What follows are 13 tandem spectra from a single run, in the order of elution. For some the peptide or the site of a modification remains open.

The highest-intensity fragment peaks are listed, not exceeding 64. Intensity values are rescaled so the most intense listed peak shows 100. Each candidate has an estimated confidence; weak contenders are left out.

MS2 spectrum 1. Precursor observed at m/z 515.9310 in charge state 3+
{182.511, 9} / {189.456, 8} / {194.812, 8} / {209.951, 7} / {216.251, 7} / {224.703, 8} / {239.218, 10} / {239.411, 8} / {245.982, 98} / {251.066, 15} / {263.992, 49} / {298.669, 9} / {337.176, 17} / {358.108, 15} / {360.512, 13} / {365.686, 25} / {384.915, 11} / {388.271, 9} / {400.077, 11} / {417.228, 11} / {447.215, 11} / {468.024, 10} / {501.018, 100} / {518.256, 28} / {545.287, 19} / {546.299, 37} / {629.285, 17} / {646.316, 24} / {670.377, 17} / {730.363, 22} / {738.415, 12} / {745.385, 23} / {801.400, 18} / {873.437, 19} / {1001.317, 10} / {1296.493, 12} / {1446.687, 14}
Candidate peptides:
- RM[Oxidation]IQQGAVQAGNEK (99%)
Formula: C62H108N22O22S; Order taken from the database: R1-I3, G11-K14
Identified fragments: 337.18 (b_5++), 365.69 (b_6++), 417.23 (b_3), 447.22 (y_4), 518.26 (y_5), 545.29 (b_4), 629.29 (y_6-NH3), 646.32 (y_6), 730.36 (b_6), 745.39 (y_7), 801.40 (b_7), 873.44 (y_9)

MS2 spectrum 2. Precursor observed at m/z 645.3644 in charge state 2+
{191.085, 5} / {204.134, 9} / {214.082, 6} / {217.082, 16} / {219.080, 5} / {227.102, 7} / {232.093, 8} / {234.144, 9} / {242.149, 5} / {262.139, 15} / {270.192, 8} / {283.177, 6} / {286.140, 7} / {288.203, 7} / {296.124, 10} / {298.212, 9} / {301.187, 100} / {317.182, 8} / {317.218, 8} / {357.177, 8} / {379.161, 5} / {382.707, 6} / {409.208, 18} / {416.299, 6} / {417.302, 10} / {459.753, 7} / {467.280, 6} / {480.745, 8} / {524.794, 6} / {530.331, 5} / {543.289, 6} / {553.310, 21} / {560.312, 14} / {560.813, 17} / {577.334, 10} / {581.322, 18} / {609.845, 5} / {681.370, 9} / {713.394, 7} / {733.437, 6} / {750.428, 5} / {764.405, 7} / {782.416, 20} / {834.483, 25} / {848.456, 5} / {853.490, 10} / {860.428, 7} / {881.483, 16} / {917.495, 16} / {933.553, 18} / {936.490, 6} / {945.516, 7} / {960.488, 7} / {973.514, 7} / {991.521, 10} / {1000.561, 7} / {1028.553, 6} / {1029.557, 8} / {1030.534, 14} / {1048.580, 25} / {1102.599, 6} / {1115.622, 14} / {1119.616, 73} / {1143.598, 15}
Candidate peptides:
- AVADVTRPYGIK (99%)
Formula: C58H96N16O17; Order taken from the database: P8-Y9, I11-K12
Identified fragments: 242.15 (b_3), 286.14 (int(VAD)), 317.22 (y_3), 357.18 (b_4), 467.28 (y_8++), 524.79 (y_9++), 560.31 (y_10++), 560.81 (y_10++ 13C), 577.33 (y_5), 609.85 (y_11++), 713.39 (b_7), 733.44 (y_6), 834.48 (y_7), 933.55 (y_8), 945.52 (a_9), 973.51 (b_9), 1030.53 (b_10), 1048.58 (y_9), 1102.60 (y_10-NH3), 1119.62 (y_10)

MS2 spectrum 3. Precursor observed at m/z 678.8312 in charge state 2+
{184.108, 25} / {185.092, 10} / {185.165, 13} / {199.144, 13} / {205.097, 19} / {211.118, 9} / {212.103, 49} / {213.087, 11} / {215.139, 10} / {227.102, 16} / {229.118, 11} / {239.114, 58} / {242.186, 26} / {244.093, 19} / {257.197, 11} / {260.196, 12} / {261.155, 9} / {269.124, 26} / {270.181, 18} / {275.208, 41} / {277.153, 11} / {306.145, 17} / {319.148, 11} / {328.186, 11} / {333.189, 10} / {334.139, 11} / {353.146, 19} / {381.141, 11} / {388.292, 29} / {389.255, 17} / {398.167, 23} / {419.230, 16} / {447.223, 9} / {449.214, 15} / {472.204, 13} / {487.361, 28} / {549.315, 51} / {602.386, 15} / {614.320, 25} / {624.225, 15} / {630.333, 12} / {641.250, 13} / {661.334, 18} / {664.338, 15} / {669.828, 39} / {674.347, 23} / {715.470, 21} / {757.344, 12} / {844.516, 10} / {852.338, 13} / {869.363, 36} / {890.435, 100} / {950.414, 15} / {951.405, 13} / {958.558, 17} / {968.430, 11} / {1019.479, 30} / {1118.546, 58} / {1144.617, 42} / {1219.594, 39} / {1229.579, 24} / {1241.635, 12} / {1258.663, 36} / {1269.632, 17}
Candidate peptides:
- HTVEPEDFGLGR (99%)
Formula: C59H89N17O20; Order taken from the database: P5-E6, F8-R12
Identified fragments: 211.12 (a_2), 239.11 (b_2), 449.21 (b_4-H2O), 549.32 (y_5), 664.34 (y_6), 669.83 (p-H2O++), 890.44 (y_8), 1019.48 (y_9), 1118.55 (y_10), 1219.59 (y_11)

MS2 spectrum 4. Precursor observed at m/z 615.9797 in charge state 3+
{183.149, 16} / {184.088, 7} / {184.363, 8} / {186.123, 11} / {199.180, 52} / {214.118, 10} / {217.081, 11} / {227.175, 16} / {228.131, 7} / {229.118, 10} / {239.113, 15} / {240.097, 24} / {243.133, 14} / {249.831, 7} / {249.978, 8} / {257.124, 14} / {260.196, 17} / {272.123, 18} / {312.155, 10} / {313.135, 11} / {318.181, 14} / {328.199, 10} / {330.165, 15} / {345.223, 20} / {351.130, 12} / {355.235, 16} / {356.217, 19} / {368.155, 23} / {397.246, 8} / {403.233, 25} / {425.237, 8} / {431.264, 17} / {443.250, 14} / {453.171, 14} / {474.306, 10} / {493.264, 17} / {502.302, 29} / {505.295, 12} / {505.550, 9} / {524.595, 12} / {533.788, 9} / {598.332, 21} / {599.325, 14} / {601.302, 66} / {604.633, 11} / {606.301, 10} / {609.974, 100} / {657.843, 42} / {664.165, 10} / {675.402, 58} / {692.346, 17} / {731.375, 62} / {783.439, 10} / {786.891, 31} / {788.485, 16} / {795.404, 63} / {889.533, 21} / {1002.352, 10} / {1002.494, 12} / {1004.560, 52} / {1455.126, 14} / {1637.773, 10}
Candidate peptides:
- QQQFLSEYLQSYRR (90%)
Formula: C82H124N24O25; Order taken from the database: S6-E7, Y8-R14
Identified fragments: 239.11 (b_2-H2O), 240.10 (b_2-NH3), 257.12 (b_2), 312.16 (int(LSE-H2O)), 330.17 (int(LSE)), 368.16 (b_3-NH3), 493.26 (y_7++), 601.30 (y_9++), 609.97 (p-H2O+++), 657.84 (y_10++), 692.35 (y_5-NH3), 731.38 (y_11++), 786.89 (y_12-NH3++), 795.40 (y_12++)
Further peaks fit a co-eluting peptide: LLDTIGITGVTK, 2+, precursor 615.87. Ions: 227.18 (b_2), 443.25 (b_4), 505.30 (y_5), 675.40 (y_7), 788.49 (y_8), 889.53 (y_9), 1004.56 (y_10)

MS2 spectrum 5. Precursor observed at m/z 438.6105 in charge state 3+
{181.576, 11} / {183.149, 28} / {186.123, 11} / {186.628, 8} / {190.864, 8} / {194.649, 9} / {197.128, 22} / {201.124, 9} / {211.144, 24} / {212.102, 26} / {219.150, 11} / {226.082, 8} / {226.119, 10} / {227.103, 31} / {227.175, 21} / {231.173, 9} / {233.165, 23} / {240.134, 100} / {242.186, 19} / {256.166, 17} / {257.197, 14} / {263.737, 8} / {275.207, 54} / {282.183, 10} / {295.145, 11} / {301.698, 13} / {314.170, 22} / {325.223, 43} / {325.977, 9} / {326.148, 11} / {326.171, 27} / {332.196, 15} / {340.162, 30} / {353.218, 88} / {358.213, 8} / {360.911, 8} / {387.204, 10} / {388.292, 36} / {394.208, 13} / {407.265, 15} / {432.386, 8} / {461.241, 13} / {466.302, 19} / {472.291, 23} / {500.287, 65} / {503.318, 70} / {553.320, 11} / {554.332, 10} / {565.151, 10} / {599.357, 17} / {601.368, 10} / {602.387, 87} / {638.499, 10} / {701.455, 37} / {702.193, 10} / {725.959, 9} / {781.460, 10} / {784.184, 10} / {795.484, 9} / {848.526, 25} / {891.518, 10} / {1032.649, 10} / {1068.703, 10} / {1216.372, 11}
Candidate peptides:
- LPAALFVVDIKK (99%)
Formula: C64H108N14O15; Order taken from the database: L1-P2
Identified fragments: 183.15 (a_2), 194.65 (y_3++), 211.14 (b_2), 240.13 (int(PAA)), 256.17 (int(AAL)), 257.20 (y_2-H2O), 275.21 (y_2), 282.18 (b_3), 301.70 (y_5++), 314.17 (int(VVD)), 325.22 (a_4), 332.20 (int(ALF)), 353.22 (b_4), 388.29 (y_3), 461.24 (int(FVVD)), 466.30 (b_5), 500.29 (int(PAALF)), 503.32 (y_4), 599.36 (int(PAALFV)), 602.39 (y_5), 701.46 (y_6), 848.53 (y_7), 1032.65 (y_9)

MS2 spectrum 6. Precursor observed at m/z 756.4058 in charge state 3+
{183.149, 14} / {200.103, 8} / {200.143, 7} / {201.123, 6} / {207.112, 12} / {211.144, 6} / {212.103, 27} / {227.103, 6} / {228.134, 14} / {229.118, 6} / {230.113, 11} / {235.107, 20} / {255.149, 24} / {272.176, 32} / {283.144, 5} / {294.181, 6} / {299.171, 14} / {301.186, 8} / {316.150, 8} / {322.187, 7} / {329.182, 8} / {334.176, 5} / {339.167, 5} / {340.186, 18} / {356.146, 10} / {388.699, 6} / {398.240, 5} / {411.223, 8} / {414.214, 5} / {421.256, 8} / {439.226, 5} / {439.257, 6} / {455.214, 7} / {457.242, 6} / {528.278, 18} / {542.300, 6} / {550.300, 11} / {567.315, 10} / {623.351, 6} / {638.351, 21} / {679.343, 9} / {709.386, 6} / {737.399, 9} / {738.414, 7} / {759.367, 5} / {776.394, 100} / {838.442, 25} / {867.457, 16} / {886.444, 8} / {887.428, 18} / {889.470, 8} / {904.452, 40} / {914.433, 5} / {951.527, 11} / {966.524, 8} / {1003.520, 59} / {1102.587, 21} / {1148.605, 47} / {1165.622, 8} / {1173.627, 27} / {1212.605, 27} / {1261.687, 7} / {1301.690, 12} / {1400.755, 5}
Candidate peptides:
- ASAVQAPIEVQAVVQPEEVFR (99%)
Formula: C101H163N27O32; Order taken from the database: A1-A3, P7-I8, F20-R21
Identified fragments: 183.15 (int(PI-CO)), 200.10 (int(QA)), 201.12 (int(EV-CO)), 211.14 (int(PI)), 212.10 (b_3-H2O), 227.10 (int(PE)), 228.13 (int(VQ)), 229.12 (int(EV)), 230.11 (b_3), 299.17 (int(AVQ)), 301.19 (a_4), 322.19 (y_2), 329.18 (b_4), 340.19 (int(PIE)), 356.15 (int(PEE)), 388.70 (y_6++), 398.24 (int(VQAV)), 411.22 (int(APIE)), 421.26 (y_3), 439.23 (b_5-H2O), 439.26 (int(PIEV)), 455.21 (int(PEEV)), 457.24 (b_5), 528.28 (b_6), 550.30 (y_4), 567.32 (int(PIEVQ)), 638.35 (int(PIEVQA)), 679.34 (y_5), 738.41 (b_8), 759.37 (y_6-NH3), 776.39 (y_6), 867.46 (b_9), 886.44 (y_7-H2O), 887.43 (y_7-NH3), 904.45 (y_7), 966.52 (b_10), 1003.52 (y_8), 1102.59 (y_9), 1148.61 (b_12-NH3), 1165.62 (b_12), 1173.63 (y_10), 1301.69 (y_11), 1400.76 (y_12)

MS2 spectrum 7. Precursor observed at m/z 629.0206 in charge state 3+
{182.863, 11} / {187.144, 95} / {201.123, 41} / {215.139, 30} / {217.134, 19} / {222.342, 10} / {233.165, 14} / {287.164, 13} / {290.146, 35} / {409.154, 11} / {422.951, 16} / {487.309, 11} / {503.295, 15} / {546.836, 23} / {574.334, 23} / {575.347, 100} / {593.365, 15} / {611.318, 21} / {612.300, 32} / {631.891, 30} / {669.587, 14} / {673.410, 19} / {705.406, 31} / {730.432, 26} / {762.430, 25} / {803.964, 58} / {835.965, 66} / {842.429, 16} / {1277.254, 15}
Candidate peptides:
- TIFNM[Oxidation]LGPIINPAGVRR (90%)
Formula: C84H141N25O22S; Order taken from the database: T1-I2, P8-A13, G14-R17
Identified fragments: 187.14 (a_2), 215.14 (b_2), 409.15 (int(FNM[Oxidation])), 487.31 (y_4), 546.84 (y_10++), 575.35 (y_11++), 631.89 (y_12++), 673.41 (y_13-CH4SO++), 705.41 (y_13++), 730.43 (y_14-CH4SO++), 762.43 (y_14++), 803.96 (y_15-CH4SO++), 835.97 (y_15++)

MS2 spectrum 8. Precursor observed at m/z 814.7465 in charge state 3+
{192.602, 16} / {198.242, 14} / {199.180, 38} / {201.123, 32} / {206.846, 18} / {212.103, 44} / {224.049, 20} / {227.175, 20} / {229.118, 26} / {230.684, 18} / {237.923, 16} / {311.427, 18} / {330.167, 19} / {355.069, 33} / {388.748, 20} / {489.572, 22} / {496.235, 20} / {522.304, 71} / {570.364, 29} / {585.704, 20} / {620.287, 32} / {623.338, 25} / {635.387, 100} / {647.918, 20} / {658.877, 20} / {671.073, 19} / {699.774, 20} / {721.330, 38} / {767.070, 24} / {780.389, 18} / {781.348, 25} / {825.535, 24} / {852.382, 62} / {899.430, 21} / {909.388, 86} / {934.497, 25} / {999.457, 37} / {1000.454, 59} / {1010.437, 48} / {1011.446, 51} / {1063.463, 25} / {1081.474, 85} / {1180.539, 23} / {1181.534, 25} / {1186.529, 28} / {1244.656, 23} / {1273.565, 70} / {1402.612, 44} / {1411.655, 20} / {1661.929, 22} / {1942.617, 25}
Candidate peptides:
- SIAHLIPDSVQTVATGMTGEMQR (90%)
Formula: C102H172N30O35S2; Order taken from the database: S1-I2, A3-L5, P7-S9, V10-T12, G16-M17, G19-R23
Identified fragments: 199.18 (int(LI-CO)), 201.12 (b_2), 227.18 (int(LI)), 522.30 (b_5), 620.29 (y_5), 635.39 (b_6), 721.33 (y_6), 909.39 (y_8), 934.50 (b_9), 1010.44 (y_9), 1011.45 (y_9 13C), 1063.46 (y_10-H2O), 1081.47 (y_10), 1180.54 (y_11), 1181.53 (y_11 13C), 1244.66 (b_12-H2O)

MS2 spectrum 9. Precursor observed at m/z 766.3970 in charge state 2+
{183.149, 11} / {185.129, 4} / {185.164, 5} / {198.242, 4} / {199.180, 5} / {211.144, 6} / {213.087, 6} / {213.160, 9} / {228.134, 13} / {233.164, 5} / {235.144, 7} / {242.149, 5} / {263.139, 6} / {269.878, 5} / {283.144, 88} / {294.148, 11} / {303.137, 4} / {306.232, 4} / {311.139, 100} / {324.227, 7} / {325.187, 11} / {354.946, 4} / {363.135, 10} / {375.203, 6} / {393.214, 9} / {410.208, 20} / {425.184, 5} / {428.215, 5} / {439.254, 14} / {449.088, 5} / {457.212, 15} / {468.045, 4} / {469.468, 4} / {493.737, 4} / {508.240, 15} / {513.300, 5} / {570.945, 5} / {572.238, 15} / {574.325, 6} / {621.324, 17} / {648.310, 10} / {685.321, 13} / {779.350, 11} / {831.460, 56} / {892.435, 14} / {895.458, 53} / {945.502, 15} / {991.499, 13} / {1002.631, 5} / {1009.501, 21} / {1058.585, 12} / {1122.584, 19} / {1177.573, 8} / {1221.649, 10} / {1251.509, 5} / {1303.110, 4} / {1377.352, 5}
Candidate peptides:
- FYVLNPIIDYM[Oxidation]K (99%)
Formula: C74H110N14O19S; Order taken from the database: F1-Y2, P6-I7, M11-K12
Identified fragments: 183.15 (int(PI-CO)), 185.16 (int(VL-CO)), 211.14 (int(PI)), 213.16 (int(VL)), 228.13 (int(LN)), 235.14 (int(YV-CO)), 263.14 (int(YV)), 283.14 (a_2), 294.15 (y_2), 311.14 (b_2), 324.23 (int(PII)), 325.19 (int(LNP)), 393.21 (y_3-CH4SO), 410.21 (b_3), 439.25 (int(PIID)), 457.21 (y_3), 508.24 (y_4-CH4SO), 572.24 (y_4), 621.32 (y_5-CH4SO), 685.32 (y_5), 831.46 (y_7-CH4SO), 895.46 (y_7), 945.50 (y_8-CH4SO), 991.50 (y_8-H2O), 1009.50 (y_8), 1058.59 (y_9-CH4SO), 1122.58 (y_9), 1221.65 (y_10)

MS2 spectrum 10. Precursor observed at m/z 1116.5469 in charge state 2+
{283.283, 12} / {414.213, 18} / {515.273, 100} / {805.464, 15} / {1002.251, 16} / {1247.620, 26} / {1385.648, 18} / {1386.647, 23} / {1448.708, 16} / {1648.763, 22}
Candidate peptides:
- WLNAVEANSGGAATFIDGPWR (90%)
Formula: C101H146N28O30; Order taken from the database: W1-N3, A4-V5, E6-A7, N8-S9, G10-D17, G18-R21
Identified fragments: 414.21 (b_3), 515.27 (y_4), 1247.62 (y_12), 1448.71 (y_14), 1648.76 (y_16)

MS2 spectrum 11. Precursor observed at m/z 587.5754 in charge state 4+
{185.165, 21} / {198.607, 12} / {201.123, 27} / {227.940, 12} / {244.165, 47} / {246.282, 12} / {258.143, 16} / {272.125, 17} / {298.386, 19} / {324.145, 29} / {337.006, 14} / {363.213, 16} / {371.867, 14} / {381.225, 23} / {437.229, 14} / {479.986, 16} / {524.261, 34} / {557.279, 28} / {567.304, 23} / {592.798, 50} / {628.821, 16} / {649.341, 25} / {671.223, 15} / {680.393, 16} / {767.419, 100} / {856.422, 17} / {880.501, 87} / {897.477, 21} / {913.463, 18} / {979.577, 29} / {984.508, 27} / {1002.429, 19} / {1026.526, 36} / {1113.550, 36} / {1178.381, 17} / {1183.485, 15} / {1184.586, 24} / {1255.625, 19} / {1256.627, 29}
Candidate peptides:
- ISGLIDRGDVAEAAVISLWHPK (90%)
Formula: C106H171N29O31; Order taken from the database: I1-S2, L4-A13, P21-K22
Identified fragments: 201.12 (b_2), 244.17 (y_2), 258.14 (b_3), 272.13 (int(GDV)), 363.21 (y_3-H2O), 381.23 (y_3), 437.23 (int(LWH)), 524.26 (int(SLWH)), 567.30 (y_4), 649.34 (b_13++), 680.39 (y_5), 767.42 (y_6), 880.50 (y_7), 979.58 (y_8)

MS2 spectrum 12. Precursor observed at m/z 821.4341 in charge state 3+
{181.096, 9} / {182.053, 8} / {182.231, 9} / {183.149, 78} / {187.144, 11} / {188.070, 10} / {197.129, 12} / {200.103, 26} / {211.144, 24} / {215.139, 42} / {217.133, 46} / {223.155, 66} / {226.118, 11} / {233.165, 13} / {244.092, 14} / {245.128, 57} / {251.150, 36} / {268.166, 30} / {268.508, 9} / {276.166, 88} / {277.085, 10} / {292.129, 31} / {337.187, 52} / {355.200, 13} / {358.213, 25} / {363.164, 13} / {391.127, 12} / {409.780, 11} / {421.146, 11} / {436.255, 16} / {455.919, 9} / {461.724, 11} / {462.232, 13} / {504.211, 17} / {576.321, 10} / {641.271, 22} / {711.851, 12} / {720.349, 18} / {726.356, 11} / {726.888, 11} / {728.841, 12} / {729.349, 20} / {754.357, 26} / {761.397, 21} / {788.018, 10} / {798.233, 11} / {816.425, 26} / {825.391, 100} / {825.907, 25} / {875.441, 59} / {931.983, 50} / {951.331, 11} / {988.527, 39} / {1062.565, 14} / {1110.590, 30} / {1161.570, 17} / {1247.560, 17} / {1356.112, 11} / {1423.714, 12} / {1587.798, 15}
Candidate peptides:
- EIPFIIVIDREGNFVSLEDTR (90%)
Formula: C111H176N28O35; Order taken from the database: E1-I2, P3-F4, I8-D9, R10-V15, S16-D19, T20-R21
Identified fragments: 215.14 (a_2), 276.17 (y_2), 358.21 (int(IPF)), 711.85 (y_12++), 720.35 (y_6), 825.91 (y_14++), 875.44 (y_15++), 931.98 (y_16++), 988.53 (y_17++), 1110.59 (y_19++)

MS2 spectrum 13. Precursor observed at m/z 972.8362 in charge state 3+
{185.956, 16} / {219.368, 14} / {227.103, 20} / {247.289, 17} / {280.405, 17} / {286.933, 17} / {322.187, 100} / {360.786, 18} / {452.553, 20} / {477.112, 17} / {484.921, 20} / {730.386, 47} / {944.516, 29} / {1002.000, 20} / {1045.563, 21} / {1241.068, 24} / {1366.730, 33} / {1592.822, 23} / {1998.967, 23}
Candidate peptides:
- LTHTPFGYFFLPEPPEVTLPVPDFR (60%)
Identified fragments: 227.10 (int(PE)), 322.19 (y_2), 730.39 (y_6), 944.52 (y_8), 1366.73 (y_12), 1592.82 (y_14)

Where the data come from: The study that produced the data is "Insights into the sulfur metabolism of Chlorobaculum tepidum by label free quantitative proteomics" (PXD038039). Species of origin: Chlorobaculum tepidum TLS. Lysis in S-TRAP buffer, TCEP/IAA, S-TRAP digestion, C18 desalting; nanoLC (C18, 45 min gradient for globules, 180 min for cells) on Orbitrap Fusion Lumos, DDA, HCD. Digestion of the proteins employed trypsin. Peptide fragmentation: HCD.